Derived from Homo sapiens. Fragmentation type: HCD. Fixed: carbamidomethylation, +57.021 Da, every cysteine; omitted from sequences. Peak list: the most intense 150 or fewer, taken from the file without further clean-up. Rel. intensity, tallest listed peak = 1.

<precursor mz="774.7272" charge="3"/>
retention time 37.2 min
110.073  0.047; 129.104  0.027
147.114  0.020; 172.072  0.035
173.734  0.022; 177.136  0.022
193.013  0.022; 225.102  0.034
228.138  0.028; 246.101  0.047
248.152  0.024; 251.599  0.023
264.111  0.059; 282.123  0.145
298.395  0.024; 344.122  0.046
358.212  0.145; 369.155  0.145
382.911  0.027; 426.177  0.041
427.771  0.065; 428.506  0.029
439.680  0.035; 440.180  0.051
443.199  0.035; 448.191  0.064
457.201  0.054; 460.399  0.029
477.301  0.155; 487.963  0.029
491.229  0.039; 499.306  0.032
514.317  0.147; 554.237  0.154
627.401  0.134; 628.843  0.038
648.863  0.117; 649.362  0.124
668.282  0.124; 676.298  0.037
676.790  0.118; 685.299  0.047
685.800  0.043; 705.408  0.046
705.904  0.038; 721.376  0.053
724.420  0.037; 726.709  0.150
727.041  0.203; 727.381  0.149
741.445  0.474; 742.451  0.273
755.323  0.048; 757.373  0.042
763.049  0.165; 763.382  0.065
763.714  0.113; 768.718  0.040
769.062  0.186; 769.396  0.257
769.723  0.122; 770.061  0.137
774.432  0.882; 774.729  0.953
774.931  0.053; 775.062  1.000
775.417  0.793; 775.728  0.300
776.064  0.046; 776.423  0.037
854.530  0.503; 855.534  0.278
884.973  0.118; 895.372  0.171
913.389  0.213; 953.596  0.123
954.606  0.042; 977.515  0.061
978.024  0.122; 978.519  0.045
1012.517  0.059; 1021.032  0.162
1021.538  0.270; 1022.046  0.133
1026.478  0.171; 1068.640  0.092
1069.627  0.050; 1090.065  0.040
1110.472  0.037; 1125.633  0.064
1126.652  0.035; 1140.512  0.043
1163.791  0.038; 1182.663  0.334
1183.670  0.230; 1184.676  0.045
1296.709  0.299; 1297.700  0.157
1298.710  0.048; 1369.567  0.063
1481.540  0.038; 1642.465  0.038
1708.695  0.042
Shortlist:
- GSHSGQNSGTLNGGDVINLRPNK: 99%
Elemental formula: C94H156N34O35
Mass error: +5.4 ppm
Protein match: Ras-related protein Rab-23 (RAB23, Q9ULC3)
Protein positions: 199-221
Organism: Homo sapiens
Precursor neutral mass: 2321.160 Da
Residues the ladder does not order: G1-S2, G9-T10, P21-N22
Assignments: 775.06 [prec+++ M+1] | 774.73 [prec+++] | 854.53 [y7] | 741.45 [y6] | 1182.66 [y11] | 1296.71 [y12] | 855.53 [y7 M+1] | 742.45 [y6 M+1] | 1021.54 [y20++ M+1] | 769.40 [prec-NH3+++ M+1] | 1183.67 [y11 M+1] | 913.39 [b10] | 727.04 [y21+++ M+1] | 769.06 [prec-NH3+++] | 1026.48 [b11] | 895.37 [b10-H2O] | 1021.03 [y20++] | 477.30 [y8++] | 554.24 [b6] | 726.71 [y21+++] | 727.38 [y21+++ M+2] | 514.32 [y4] | 282.12 [b3] | 369.16 [b4] | 358.21 [y3] | 627.40 [y5] | 1022.05 [y20++ M+2] | 649.36 [y12++ M+1] | 668.28 [b7] | 953.60 [y8] | 978.02 [y19++ M+1] | 676.79 [b15-NH3++] | 884.97 [y17++] | 648.86 [y12++] | 1068.64 [y9] | 427.77 [y7++] | 448.19 [b10-H2O++] | 1125.63 [y10] | 1369.57 [b15] | 977.52 [y19++] | 1012.52 [y20-NH3++] | 264.11 [b3-H2O] | 457.20 [b10++] | 755.32 [b8] | 110.07 [H immonium] | 685.30 [b15++] | 705.41 [y13++] | 344.12 [NGGD internal] | 978.52 [y19++ M+2] | 1184.68 [y11 M+2] | 685.80 [b15++ M+1] | 1140.51 [b12] | 954.61 [y8 M+1] | 426.18 [b5] | 768.72 [prec-H2O+++] | 705.90 [y13++ M+1] | 676.30 [b15-H2O++] | 724.42 [y6-NH3] | 172.07 [NG internal] | 225.10 [SH internal] | 228.14 [LN internal] | 129.10 [y1-H2O] | 147.11 [y1]